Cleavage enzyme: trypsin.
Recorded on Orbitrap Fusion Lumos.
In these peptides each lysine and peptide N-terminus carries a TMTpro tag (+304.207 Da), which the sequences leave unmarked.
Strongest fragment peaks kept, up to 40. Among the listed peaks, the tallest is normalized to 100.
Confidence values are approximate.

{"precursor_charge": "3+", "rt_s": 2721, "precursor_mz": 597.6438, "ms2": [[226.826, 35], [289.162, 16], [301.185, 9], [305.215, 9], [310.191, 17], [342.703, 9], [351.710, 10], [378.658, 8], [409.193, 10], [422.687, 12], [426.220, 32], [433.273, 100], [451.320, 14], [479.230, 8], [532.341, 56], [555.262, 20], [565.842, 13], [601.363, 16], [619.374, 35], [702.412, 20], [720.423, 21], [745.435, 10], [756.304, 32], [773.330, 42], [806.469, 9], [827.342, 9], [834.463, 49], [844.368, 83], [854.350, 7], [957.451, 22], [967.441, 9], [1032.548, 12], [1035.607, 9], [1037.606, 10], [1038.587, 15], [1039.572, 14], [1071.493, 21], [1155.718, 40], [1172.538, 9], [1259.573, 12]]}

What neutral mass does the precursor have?
The value is 1789.910 Da, the product of (m/z − 1.00728) and 3.

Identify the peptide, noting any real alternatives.
1. QVSTNLAW[Dioxidation]EHNR, probability 90%

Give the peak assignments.
mz,ion
289.162,y2
305.215,cleaved tag
378.658,y5-NH3++
409.193,y3-NH3
422.687,y6++
426.220,y3
433.273,b1
479.230,y7++
532.341,b2
555.262,y4
601.363,b3-H2O
619.374,b3
702.412,b4-H2O
720.423,b4
756.304,y5-NH3
773.330,y5
806.469,a5
827.342,y6-NH3
834.463,b5
844.368,y6
957.451,y7
1071.493,y8
1172.538,y9
1259.573,y10

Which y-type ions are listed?
y2, y3, y4, y5, y6, y7, y8, y9 and y10.